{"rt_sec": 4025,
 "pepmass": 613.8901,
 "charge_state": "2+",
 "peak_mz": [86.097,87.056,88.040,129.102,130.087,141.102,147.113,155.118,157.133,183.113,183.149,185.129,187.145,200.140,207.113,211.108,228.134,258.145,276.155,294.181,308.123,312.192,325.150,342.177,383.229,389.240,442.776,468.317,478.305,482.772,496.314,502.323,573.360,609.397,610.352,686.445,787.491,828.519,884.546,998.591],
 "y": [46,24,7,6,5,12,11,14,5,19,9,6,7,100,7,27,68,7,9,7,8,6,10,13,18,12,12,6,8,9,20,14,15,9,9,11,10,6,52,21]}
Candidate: LATIQDVILLK, 90%
Modified residues: none | Calculated mass: 1225.7646 Da | Precursor mass error: +0.9 ppm | Bonds covered: 3 of 10 | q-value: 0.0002 | Protein match: Muscle-specific protein 300 kDa (Msp300, M9MRD1) | Protein positions: 4963-4973 | Residues the ladder does not order: L1-A2, T3-I4, Q5-L10
Interpreted peaks: 86.097 = immonium L/I; 88.040 = immonium D; 129.102 = y1-H2O; 130.087 = y1-NH3; 147.113 = y1; 157.133 = a2; 185.129 = b2; 828.519 = y7

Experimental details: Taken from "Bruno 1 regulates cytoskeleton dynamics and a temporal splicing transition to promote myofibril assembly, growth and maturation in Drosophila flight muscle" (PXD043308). Organism of origin: Drosophila melanogaster. The sample: material: flight muscle. Protein cleavage by trypsin. Mass spectrometer: Q Exactive HF. Fragmentation method: HCD.